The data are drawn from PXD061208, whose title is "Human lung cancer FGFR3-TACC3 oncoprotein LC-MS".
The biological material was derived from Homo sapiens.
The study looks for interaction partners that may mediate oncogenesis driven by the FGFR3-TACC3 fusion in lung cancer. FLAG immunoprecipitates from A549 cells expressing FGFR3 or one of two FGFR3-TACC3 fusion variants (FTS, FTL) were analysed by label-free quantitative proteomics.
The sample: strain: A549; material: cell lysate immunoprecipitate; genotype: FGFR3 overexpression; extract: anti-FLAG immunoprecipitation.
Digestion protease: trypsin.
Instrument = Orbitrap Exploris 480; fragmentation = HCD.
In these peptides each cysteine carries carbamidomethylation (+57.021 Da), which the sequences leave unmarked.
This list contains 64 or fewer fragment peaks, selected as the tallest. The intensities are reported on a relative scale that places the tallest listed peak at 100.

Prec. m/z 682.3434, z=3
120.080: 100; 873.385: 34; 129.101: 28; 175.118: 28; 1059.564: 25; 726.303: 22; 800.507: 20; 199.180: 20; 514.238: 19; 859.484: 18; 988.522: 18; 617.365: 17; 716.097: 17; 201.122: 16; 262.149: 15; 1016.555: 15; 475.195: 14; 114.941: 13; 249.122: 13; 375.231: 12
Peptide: NRQDPDFIAELEELISR, 99%
PTMs: none
Chemical formula: C88H141N25O31
Monoisotopic mass: 2044.0225 Da
Mass error: -6.9 ppm
From protein: Histone-lysine N-methyltransferase ASH1L (ASH1L, Q9NR48)
Protein positions: 1281-1297
Taxon: Homo sapiens
Observed mass: 2044.008 Da
Order taken from the database: N1-D4, P5-D6, L11-E12, E13-L14
Assignments: 120.080 is F immonium | 175.118 is y1 | 201.122 is internal IS | 262.149 is y2 | 375.231 is y3 | 514.238 is b4 | 617.365 is y5 | 726.303 is b6 | 859.484 is y7 | 873.385 is b7 | 988.522 is y8 | 1059.564 is y9